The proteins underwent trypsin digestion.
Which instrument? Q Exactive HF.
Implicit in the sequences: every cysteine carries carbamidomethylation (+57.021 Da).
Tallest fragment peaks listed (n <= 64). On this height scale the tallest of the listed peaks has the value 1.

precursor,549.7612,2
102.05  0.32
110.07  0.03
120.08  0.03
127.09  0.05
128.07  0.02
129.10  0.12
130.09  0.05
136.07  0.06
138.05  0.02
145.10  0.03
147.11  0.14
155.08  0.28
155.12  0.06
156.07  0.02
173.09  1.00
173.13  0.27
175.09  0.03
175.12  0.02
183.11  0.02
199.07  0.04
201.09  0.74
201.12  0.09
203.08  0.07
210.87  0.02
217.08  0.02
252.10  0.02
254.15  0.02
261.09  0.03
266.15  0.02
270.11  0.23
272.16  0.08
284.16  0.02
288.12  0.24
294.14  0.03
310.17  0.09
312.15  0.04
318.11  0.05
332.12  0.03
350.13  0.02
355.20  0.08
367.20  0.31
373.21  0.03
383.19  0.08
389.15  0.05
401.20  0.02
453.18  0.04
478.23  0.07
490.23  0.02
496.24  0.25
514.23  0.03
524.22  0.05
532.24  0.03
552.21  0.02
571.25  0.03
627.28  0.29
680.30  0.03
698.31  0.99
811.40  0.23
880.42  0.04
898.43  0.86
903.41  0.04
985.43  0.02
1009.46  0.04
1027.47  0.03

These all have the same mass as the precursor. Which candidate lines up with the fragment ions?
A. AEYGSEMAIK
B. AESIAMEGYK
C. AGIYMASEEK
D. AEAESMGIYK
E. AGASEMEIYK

Option: B; peptide: AESIAMEGYK. Compare the matched b and y ions: 4 for A, 12 for B, 2 for C, 5 for D and 3 for E.

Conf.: 99%
Annotated peaks:
y(1)	147.11
y(2)	310.17
y(3)	367.20
y(4)	496.24
y(5)	627.28
y(6)	698.31
y(7)	811.40
y(8)	898.43
y(9)	1027.47
b(2)	201.09
b(3)	288.12
b(4)	401.20
y(1)-H2O	129.10
y(1)-NH3	130.09
y(4)-H2O	478.23
y(6)-H2O	680.30
y(8)-H2O	880.42
y(9)-H2O	1009.46
b(3)-H2O	270.11
b(4)-H2O	383.19
a(2)	173.09
a(4)	373.21
int SI-CO	173.13
int AM-CO	175.09
int SI-H2O	183.11
int ES-H2O	199.07
int SI	201.12
int AM	203.08
int ES	217.08
int SIA-H2O	254.15
int ME	261.09
int SIA	272.16
int MEG	318.11
int AME	332.12
int EGY	350.13
int AMEG	389.15
imm E	102.05
imm Y	136.07